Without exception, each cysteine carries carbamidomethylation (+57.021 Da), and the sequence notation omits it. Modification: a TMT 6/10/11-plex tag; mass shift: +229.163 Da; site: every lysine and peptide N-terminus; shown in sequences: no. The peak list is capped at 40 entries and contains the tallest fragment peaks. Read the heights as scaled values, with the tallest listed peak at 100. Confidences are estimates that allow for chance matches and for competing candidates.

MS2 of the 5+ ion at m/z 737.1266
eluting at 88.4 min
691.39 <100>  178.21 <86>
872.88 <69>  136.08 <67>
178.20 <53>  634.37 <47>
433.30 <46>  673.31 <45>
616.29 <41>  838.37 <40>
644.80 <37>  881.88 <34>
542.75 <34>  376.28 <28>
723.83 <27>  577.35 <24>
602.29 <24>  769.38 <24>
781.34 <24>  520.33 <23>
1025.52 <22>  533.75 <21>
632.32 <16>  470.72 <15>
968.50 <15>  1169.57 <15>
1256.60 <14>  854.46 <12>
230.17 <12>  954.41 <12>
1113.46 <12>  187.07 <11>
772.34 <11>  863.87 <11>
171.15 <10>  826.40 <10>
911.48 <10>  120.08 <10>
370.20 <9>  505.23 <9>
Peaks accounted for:
376.28 → y1 +K
433.30 → y2 +G
520.33 → y3 +S
577.35 → y4 +G
634.37 → y5 +G
691.39 → y6 +G
854.46 → y7 +Y
911.48 → y8 +G
968.50 → y9 +G
1025.52 → y10 +G
1169.57 → y12 +GS
1256.60 → y13 +S
632.32 → b6
769.38 → b7 +H
826.40 → b8 +G
470.72 → b10²⁺ +GG
542.75 → b12²⁺ +SG
616.29 → b13²⁺ +F
644.80 → b14²⁺ +G
673.31 → b15²⁺ +G
781.34 → b17²⁺ +ES
838.37 → b19²⁺ +GG
881.88 → b20²⁺ +S
1113.46 → b25²⁺
505.23 → b11-H2O²⁺
533.75 → b12-H2O²⁺
772.34 → b17-H2O²⁺
872.88 → b20-H2O²⁺
954.41 → b21-H2O²⁺
187.07 → internal GE
120.08 → immonium F
136.08 → immonium Y
230.17 → cleaved tag
Ranked matches:
#1 GGSGGSHGGGSGFGGESGGSYGGGEEASGSGGGYGGGSGK: 99%
Elemental formula: C143[13C]8H223N45[15N]2O61; Monoisotopic mass: 3680.6002 Da; Precursor mass error: -1.0 ppm; Share of listed intensity explained: 80%; Cleavages seen: 24 of 39; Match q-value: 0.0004; Taxon: Homo sapiens; Precursor neutral mass: 3680.597 Da

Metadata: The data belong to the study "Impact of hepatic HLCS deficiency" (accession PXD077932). Sample source (organism): Mus musculus. Sample details: run type: fraction series; material: liver; genotype: Hlcs floxed; time: 24 h fasted; tmt mix: eGFP-injected control and iCre-injected Hlcs liver knockout; fraction: 21. Enzymatic digestion was performed using trypsin. These are HCD spectra acquired on Orbitrap Fusion Lumos.